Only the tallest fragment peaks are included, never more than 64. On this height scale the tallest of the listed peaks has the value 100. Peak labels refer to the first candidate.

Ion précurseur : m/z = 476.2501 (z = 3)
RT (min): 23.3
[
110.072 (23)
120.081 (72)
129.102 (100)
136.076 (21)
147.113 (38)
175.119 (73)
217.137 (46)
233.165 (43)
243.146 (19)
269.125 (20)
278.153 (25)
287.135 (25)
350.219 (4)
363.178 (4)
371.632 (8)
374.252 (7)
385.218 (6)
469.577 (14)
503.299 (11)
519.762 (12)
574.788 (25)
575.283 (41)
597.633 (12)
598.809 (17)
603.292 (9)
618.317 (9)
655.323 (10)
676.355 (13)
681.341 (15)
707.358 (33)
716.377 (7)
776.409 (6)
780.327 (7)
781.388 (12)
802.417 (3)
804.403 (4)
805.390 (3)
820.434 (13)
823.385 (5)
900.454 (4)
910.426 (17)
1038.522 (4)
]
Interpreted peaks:
y1 +R: 175.119
y3 +KA: 374.252
y4 +E: 503.299
y5 +D: 618.317
y6 +Y: 781.388
y7 +E: 910.426
y8 +K: 1038.522
y8^2+: 519.762
y9-H2O^2+: 574.788
y9-NH3^2+: 575.283
b2-H2O: 243.146
a2: 233.165
immonium F: 120.081
immonium Y: 136.076
Candidates: {"FIQKEYDEKAR": "firm, 99%"}
Mods: none; Elemental formula: C64H99N17O20; Calculated monoisotopic mass: 1425.7252 Da; Precursor error: +2.3 ppm; Backbone bonds with an ion: 7 of 10; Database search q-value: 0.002; Protein: Terminal uridylyltransferase 4 (Tut4, B2RX14); Protein positions: 999-1009; Species: Mus musculus; Order not fixed by the main ion series: F1-Q3, K9-A10

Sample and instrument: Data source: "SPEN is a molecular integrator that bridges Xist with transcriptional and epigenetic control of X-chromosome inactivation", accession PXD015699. The sample under study is from Mus musculus. Digestion: trypsin. MS2 spectra: HCD, acquired on Q Exactive HF-X.